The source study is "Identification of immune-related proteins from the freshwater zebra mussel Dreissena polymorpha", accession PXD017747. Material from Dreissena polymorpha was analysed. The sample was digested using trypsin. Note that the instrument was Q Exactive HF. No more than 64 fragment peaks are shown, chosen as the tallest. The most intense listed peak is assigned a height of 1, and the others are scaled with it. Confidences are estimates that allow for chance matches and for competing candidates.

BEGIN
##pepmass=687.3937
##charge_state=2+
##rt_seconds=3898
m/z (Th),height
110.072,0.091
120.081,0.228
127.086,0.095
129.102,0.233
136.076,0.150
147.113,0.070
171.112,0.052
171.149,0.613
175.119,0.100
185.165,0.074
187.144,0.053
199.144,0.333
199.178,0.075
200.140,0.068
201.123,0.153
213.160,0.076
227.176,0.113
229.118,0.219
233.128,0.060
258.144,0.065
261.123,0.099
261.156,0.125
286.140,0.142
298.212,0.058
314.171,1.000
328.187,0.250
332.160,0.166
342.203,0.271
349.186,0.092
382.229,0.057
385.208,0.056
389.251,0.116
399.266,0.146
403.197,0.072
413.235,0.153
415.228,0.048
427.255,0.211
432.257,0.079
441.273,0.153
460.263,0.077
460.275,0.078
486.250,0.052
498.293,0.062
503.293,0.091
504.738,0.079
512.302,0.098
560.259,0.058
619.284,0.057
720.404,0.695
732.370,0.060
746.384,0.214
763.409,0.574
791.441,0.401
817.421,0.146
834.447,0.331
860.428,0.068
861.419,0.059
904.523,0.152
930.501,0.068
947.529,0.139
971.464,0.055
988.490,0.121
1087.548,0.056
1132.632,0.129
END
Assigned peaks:
| m/z | ion |
|---|---|
| 147.113 | y1 +K |
| 261.156 | y3 +GG |
| 432.257 | y4 +K[Carbamyl] |
| 503.293 | y5 +A |
| 763.409 | y7 +PY |
| 834.447 | y8 +A |
| 947.529 | y9 +L |
| 199.144 | b2 +VV |
| 314.171 | b3 +D |
| 427.255 | b4 +L |
| 129.102 | y1-H2O |
| 415.228 | y4-NH3 |
| 746.384 | y7-NH3 |
| 817.421 | y8-NH3 |
| 930.501 | y9-NH3 |
| 171.149 | a2 |
| 201.123 | int DL-CO |
| 227.176 | int LL |
| 229.118 | int DL |
| 233.128 | int PY-CO |
| 261.123 | int PY |
| 298.212 | int LLA |
| 328.187 | int VDL |
| 332.160 | int APY |
| 342.203 | int DLL |
| 403.197 | int APYA |
| 441.273 | int VDLL |
| 136.076 | immonium Y |
Possible sequences:
1. VVDLLAPYAK[Carbamyl]GGK - 90%
PTMs: carbamylation on K10
Molecular formula: C63H104N16O18
Calculated monoisotopic mass: 1372.7715 Da
Precursor error: +1.0 ppm
Matched intensity: 60%